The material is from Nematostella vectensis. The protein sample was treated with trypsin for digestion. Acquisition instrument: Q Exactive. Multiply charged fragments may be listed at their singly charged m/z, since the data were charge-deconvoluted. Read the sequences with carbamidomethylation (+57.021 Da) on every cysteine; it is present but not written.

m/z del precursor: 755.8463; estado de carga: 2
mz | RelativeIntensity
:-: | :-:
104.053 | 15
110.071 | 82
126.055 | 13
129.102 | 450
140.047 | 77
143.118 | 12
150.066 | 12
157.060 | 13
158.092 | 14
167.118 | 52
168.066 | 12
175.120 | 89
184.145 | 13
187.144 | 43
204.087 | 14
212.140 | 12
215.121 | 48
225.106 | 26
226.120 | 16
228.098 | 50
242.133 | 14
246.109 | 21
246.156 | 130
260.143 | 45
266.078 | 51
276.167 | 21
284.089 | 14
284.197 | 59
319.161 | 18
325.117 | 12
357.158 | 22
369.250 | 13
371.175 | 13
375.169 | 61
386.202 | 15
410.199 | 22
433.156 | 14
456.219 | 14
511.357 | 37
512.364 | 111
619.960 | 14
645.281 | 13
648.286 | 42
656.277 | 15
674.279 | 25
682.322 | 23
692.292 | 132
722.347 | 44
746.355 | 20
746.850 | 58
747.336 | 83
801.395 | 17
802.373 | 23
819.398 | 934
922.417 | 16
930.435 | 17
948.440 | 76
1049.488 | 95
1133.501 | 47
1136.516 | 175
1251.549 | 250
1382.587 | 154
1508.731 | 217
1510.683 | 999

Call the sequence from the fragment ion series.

At charge 2+, a precursor m/z of 755.8463 gives a neutral mass of 1509.678 Da.

y series | from C-terminus | start H2O + H+ (19.018):
y1 175.120: +156.102 = R
y2 246.156: +71.036 = A
y 722.347: +476.191 = residues not identified by this step
y 819.398: +97.051 = P
y 948.440: +129.042 = E
y 1049.488: +101.048 = T
y 1136.516: +87.028 = S
y 1251.549: +115.033 = D
y 1382.587: +131.038 = M
Last y ion to MH+: 128.10 = K

The b-ion series, read from the N-terminus, with a start of 1.007 (one proton):
b2 260.143: +259.136 = tentatively K + M, order unknown
b3 375.169: +115.026 = D
b 692.292: +317.123 = tentatively M + W, order unknown

The steps fix KMDSTEP[476.191]AR, where a mass stands for residues that they leave open.

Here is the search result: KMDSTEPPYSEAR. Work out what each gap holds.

476.191: PYSE, 476.191 by calculation
Whole peptide: calculated 1509.677 Da, measured 1509.678.

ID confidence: 99%
Annotation: 175.120: y1, 246.156: y2, 722.347: y6, 819.398: y7, 410.199: y7++, 948.440: y8, 1049.488: y9, 1136.516: y10, 1251.549: y11, 1382.587: y12, 260.143: b2, 375.169: b3, 692.292: b6, 158.092: y1-NH3, 801.395: y7-H2O, 802.373: y7-NH3, 930.435: y8-H2O, 242.133: b2-H2O, 357.158: b3-H2O, 674.279: b6-H2O, 747.336: p-NH3++, 1510.683: p, 433.156: int. DSTE, 104.053: Imm-M